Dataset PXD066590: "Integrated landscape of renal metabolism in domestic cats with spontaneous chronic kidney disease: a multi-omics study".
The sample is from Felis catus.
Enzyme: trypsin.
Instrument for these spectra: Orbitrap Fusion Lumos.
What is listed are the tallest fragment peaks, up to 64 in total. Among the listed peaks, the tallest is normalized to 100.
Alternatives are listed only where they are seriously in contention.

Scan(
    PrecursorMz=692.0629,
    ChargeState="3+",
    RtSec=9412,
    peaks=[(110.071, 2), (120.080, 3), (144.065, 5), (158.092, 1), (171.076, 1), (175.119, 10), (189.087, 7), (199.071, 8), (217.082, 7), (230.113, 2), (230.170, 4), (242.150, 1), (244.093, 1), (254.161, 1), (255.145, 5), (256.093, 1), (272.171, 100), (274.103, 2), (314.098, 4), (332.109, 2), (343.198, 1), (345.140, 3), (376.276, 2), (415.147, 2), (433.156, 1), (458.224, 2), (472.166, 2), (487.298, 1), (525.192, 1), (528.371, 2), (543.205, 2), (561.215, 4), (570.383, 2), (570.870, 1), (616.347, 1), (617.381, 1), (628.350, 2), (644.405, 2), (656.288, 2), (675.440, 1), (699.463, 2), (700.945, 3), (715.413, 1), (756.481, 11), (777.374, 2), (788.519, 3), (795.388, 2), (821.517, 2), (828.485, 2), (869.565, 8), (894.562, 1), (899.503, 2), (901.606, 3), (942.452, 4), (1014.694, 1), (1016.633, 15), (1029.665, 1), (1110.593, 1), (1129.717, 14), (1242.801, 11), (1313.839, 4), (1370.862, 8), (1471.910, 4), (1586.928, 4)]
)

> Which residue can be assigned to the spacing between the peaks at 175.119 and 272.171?
The gap comes to 97.052. The residue that fits is proline (P), residue mass 97.053.

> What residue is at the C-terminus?
It is arginine (R).

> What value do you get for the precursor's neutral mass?
The value is 2073.167 Da, the product of (m/z − 1.00728) and 3.

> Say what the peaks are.
imm(F) (120.080); y1-NH3 (158.092); y1 (175.119); a2 (189.087); b2-H2O (199.071); b2 (217.082); internal TGA (230.113); tag ion (230.170); internal GAL (242.150); y2-H2O (254.161); y2-NH3 (255.145); internal DTG-H2O (256.093); y2 (272.171); internal DTG (274.103); b3-H2O (314.098); b3 (332.109); internal TGAL (343.198); internal DTGA (345.140); b4-H2O (415.147); b4 (433.156); b5-H2O (472.166); internal IGK[+229.1629] (528.371); b6-H2O (543.205); b6 (561.215); y8^2 (570.870); y9^2 (644.405); b7-H2O (656.288); internal FIGK[+229.1629] (675.440); internal K[+229.1629]ILD (699.463); y10^2 (700.945); y13^2 (821.517)

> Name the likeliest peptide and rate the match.
1. DTDTGALLFIGK[+229.1629]ILDPR (confident, 99%)

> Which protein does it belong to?
Pigment epithelium-derived factor (SERPINF1, Q95121, Bos taurus), residues 398 to 414.

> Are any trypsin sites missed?
Total missed: 1 (after K12).

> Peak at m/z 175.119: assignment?
The peak at m/z 175.119 is the ion y1, which here means the last residue (R), charge 1+.